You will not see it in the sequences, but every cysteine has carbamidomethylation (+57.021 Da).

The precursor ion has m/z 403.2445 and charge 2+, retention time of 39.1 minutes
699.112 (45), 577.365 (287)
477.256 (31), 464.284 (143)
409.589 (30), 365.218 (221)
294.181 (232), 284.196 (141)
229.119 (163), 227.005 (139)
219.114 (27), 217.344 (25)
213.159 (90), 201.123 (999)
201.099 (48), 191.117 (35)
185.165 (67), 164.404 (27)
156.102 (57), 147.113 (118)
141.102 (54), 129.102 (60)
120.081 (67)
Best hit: DILVAFK [0.99]
Modified residues: none
Theoretical neutral mass: 804.4745 Da
Matched intensity: 85%
Species: Homo sapiens
Annotation:
* 120.081 = imm. F
* 129.102 = y1-H2O
* 147.113 = y1
* 185.165 = int LV-CO
* 191.117 = int AF-CO
* 201.123 = a2
* 213.159 = int LV
* 219.114 = int AF
* 229.119 = b2
* 284.196 = int LVA
* 294.181 = y2
* 365.218 = y3
* 464.284 = y4
* 577.365 = y5

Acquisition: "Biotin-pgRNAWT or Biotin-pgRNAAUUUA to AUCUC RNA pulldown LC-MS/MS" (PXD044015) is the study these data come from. Organism(s): Homo sapiens. The study looked for host proteins that bind hepatitis B virus pregenomic RNA (pgRNA) and control its nuclear export. Recorded for this sample: material: cell lysate; extract: RNA pulldown eluate (biotinylated pgRNA bait). Digest: trypsin. Fragmentation: HCD; instrument: Orbitrap Exploris 480.